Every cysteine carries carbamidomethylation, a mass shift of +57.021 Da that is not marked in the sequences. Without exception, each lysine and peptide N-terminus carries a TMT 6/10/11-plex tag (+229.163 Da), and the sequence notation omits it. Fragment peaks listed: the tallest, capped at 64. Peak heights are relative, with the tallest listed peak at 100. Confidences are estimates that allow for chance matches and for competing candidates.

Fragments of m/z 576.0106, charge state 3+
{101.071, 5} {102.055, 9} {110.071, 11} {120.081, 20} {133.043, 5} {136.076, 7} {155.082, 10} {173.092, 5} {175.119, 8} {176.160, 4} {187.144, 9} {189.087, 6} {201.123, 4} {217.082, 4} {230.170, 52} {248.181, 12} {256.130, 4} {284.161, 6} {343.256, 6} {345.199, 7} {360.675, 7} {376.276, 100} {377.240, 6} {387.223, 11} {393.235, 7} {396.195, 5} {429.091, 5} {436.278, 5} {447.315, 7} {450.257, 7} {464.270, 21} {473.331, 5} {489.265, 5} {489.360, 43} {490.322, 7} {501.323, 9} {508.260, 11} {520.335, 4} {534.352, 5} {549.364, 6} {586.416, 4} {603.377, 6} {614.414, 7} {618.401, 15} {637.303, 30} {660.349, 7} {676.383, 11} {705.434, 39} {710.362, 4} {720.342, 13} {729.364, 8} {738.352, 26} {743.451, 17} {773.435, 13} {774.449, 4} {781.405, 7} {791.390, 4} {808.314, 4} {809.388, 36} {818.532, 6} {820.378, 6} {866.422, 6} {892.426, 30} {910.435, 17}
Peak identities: 376.276 y1 | 490.322 y2 | 676.383 y4 | 773.435 y5 | 387.223 y5^2 | 343.256 b1 | 501.323 b3 | 614.414 b4 | 743.451 b5 | 473.331 a3 | 586.416 a4 | 102.055 immonium E | 230.170 cleaved tag
Best candidate: ITGIEPLPGENK
Conf.: secure, 99%
Precursor error: +1.2 ppm
Protein match: WD repeat-containing protein 44 (Wdr44, Q9R037)
Location: 740-751
Observed mass: 1725.010 Da
Residues whose order the peaks leave open: T2-G3, P6-L7, G9-E10

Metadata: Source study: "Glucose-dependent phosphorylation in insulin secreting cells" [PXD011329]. Sampled organism(s): Rattus norvegicus. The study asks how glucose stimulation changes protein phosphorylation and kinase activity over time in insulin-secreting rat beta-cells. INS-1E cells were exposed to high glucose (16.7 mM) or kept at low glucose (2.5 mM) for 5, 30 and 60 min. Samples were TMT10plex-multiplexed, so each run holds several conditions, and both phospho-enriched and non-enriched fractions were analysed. Sample conditions: strain: INS-1E; material: cell lysate; medium: Krebs-Ringer bicarbonate HEPES buffer; multiplexed conditions: high glucose 16.7 mM and low glucose 2.5 mM at 5, 30 and 60 min. Protease: trypsin. Data were collected on LTQ Orbitrap Elite.